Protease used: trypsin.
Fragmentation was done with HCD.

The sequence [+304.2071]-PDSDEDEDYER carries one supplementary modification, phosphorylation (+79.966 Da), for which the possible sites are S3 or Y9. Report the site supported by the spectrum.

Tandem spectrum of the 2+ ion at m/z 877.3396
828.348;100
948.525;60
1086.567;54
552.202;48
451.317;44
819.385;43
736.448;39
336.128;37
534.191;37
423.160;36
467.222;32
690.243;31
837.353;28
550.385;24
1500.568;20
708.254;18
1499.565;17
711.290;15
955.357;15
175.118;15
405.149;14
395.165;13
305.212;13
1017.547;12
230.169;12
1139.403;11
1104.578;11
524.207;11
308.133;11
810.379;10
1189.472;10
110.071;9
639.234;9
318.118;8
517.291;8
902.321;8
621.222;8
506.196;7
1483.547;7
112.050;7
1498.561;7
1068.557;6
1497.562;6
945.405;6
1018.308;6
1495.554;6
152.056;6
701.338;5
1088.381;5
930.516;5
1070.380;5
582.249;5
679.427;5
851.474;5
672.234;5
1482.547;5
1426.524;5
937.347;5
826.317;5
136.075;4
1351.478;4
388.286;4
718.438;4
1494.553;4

The site turns out to be S3: [+304.2071]-PDS[+79.9663]DEDEDYER. Putting the modification on S3 matches y_3 at 467.222, y_5 at 711.290 and y_7 at 955.357; putting it on Y9 does not.

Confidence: 0.99
Fragment matches:
* 136.075 = Imm-Y
* 175.118 = y_1
* 305.212 = whole tag
* 405.149 = y_6-NH3 2+
* 467.222 = y_3
* 517.291 = b_2
* 582.249 = y_4
* 701.338 = b_4-H3PO4
* 711.290 = y_5
* 826.317 = y_6
* 828.348 = precursor-H3PO4 2+
* 937.347 = y_7-H2O
* 945.405 = b_6-H3PO4
* 955.357 = y_7
* 1070.380 = y_8
* 1139.403 = y_9-H3PO4
* 1189.472 = b_8-H3PO4